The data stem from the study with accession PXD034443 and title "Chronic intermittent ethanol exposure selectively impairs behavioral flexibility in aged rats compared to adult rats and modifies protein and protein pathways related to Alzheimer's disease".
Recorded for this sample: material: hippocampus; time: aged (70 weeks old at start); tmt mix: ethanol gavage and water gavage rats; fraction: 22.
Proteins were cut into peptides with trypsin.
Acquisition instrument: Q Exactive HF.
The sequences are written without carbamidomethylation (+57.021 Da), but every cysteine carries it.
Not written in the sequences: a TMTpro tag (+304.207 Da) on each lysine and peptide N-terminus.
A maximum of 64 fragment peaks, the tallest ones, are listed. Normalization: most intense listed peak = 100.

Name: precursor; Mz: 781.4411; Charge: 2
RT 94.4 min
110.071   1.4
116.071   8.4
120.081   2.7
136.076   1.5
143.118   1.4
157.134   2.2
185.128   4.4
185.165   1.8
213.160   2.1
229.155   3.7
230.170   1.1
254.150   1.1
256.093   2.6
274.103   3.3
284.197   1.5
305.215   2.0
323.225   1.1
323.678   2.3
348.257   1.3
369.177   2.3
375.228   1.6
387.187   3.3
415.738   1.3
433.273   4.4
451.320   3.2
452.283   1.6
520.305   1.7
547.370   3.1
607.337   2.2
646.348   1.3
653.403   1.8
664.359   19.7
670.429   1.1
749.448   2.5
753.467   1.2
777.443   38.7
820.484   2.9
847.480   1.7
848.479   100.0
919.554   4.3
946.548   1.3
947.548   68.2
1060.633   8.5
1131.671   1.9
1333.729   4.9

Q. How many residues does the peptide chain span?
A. It contains 13 residues.

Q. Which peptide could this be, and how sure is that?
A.
* QSSGLAVIASDLP [99%]

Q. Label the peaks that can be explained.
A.
| m/z | ion |
|---|---|
| 848.48 | b6 |
| 947.55 | b7 |
| 777.44 | b5 |
| 664.36 | b4 |
| 1060.63 | b8 |
| 116.07 | y1 |
| 1333.73 | b11 |
| 433.27 | b1 |
| 185.13 | internal-LA |
| 919.55 | a7 |
| 229.16 | y2 |
| 274.10 | internal-ASD |
| 387.19 | internal-IASD |
| 820.48 | a6 |
| 256.09 | internal-ASD-H2O |
| 749.45 | a5 |
| 607.34 | b3 |
| 157.13 | internal-LA-CO |
| 213.16 | internal-VI |
| 305.22 | whole tag |
| 1131.67 | b9 |
| 185.17 | internal-VI-CO |
| 520.31 | b2 |
| 284.20 | internal-LAV |
| 646.35 | b4-H2O |

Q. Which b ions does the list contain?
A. b1, b2, b3, b4, b5, b6, b7, b8, b9 and b11.

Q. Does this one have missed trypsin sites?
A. Count: 0.

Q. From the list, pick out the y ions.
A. y1 and y2.